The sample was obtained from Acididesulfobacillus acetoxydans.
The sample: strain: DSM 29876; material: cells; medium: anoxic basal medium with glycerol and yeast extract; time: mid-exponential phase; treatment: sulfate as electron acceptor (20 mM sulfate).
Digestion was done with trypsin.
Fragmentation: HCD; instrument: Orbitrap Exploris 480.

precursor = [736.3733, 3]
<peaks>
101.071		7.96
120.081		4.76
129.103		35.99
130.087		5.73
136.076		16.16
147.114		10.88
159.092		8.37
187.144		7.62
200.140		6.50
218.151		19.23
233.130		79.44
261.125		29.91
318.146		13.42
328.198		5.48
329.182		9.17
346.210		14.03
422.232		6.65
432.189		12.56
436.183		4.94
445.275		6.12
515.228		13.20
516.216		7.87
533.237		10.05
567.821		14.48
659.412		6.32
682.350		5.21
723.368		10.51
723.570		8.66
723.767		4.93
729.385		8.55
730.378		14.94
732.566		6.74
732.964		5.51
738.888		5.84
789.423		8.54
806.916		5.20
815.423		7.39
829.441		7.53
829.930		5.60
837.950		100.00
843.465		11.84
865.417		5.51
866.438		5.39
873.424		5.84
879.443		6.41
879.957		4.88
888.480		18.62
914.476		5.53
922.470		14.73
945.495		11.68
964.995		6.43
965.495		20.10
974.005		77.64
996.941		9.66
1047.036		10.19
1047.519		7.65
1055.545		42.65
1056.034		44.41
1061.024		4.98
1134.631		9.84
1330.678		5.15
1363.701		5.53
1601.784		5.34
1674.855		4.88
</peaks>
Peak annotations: y1 +K (147.11), y2 +A (218.15), y3 +Q (346.21), y4 +V (445.28), y6 +LT (659.41), y10 (1134.63), y10++ (567.82), y12 +ND (1363.70), y12++ (682.35), y14++ +TL (789.42), y15++ +P (837.95), y16++ +T (888.48), y17++ +N (945.50), y18++ +G (974.01), y19++ +Y (1055.55), b2 +PY (261.13), b3 +G (318.15), b4 +N (432.19), b5 +T (533.24), y1-H2O (129.10), y1-NH3 (130.09), y2-H2O (200.14), y3-H2O (328.20), y3-NH3 (329.18), y15-NH3++ (829.44), y16-NH3++ (879.96), y18-H2O++ (965.00), y18-NH3++ (965.50), b5-H2O (515.23), b5-NH3 (516.22), a2 (233.13), prec-H2O+++ (730.38), internal YGNT (436.18), imm(Q) (101.07), imm(F) (120.08), imm(Y) (136.08)
Match: PYGNTPTLNDFGRDLTVQAK
Conf.: probable
Alternatives: -
Modified residues: none
Formula: C97H151N27O32
Calculated mass: 2206.1018 Da
Intensity explained: 74%
Backbone bonds with an ion: 13 of 19
Protein: ATP-dependent Clp protease ATP-binding subunit signature (DEACI_0692, A0A8S0VVS2)
Location: 165-184
Neutral mass: 2206.098 Da